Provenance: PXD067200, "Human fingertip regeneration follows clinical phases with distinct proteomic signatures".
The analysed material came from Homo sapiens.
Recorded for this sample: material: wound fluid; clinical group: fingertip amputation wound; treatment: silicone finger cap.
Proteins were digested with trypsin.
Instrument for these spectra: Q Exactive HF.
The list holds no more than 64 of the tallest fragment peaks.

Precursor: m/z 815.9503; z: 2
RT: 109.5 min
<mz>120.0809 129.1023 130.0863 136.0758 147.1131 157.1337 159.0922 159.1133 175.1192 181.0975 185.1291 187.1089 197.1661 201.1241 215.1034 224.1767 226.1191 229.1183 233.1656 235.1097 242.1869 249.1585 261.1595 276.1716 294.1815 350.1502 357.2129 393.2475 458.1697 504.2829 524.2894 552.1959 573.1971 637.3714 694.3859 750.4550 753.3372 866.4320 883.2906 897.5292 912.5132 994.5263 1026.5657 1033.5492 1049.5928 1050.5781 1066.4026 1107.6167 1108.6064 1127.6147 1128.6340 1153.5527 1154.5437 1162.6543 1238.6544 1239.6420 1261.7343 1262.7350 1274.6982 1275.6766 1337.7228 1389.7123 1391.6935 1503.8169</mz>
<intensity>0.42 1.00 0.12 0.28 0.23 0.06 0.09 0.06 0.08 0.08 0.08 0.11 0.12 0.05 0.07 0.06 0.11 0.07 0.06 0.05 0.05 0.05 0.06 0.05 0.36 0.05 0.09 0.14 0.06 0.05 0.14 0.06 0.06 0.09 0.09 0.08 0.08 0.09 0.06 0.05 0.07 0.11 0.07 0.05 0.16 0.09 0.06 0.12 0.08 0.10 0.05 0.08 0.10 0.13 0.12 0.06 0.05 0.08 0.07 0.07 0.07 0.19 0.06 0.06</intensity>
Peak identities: y1+ = 147.1131, y2+ = 294.1815, y3+ = 393.2475, y4+ = 524.2894, y5+ = 637.3714, y6+ = 750.4550, y7+ = 897.5292, y8+ = 1026.5657, y9+ = 1127.6147, y10+ = 1274.6982, y11+ = 1389.7123, b2+ = 242.1869, b3+ = 357.2129, b4+ = 504.2829, b8+ = 994.5263, b9+ = 1107.6167, b10+ = 1238.6544, b11+ = 1337.7228, y1-H2O+ = 129.1023, y1-NH3+ = 130.0863, y2-H2O+ = 276.1716, b2-H2O+ = 224.1767, immonium F = 120.0809
Possible identities:
  KIDFTEFLLMVFK (prob. 0.99)
PTMs: none
Chemical formula: C80H123N15O19S
Error: +1.2 ppm
Matched intensity: 54%
Cleavages seen: 11 of 12
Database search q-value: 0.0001
Protein: Filaggrin (FLG, P20930)
Position in protein: 68-80
Organism: Homo sapiens